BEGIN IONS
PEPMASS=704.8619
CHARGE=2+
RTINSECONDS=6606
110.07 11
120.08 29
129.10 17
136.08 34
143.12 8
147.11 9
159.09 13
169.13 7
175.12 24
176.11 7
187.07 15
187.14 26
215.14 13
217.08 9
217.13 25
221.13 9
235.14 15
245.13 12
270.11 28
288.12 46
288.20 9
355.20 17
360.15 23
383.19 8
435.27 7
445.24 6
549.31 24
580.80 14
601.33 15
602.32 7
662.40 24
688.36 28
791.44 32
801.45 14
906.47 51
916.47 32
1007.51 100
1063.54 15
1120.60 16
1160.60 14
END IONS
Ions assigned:
- 175.12: y1
- 288.20: y2
- 601.33: y5
- 688.36: y6
- 801.45: y7
- 916.47: y8
- 1063.54: y9
- 1160.60: y10
- 580.80: y10²⁺
- 221.13: a2
- 360.15: internal PFD
- 120.08: immonium F
Proposed peptides:
- FTPFDISPDTLR (99%)
Molecular formula: C65H97N15O20 | Explained intensity: 28% | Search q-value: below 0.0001 | Neutral mass: 1407.709 Da | Residues whose order the peaks leave open: F1-T2, P8-T10
Likely co-fragmented peptide: ADTLTDEINFLR/2 at m/z 704.36, with b2 187.07, b3 288.12, y3 435.27, y4 549.31, y5 662.40, y6 791.44, y7 906.47, y8 1007.51, y9 1120.60

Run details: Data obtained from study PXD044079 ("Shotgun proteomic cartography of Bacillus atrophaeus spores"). The sample was prepared from Bacillus atrophaeus ATCC 9372. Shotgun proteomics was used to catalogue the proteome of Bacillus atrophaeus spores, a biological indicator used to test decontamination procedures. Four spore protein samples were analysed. Sample conditions: strain: ATCC 9372; material: spores; extract: SDS-PAGE single band, trypsin digest. The digest was prepared with trypsin. Spectra from Q Exactive HF.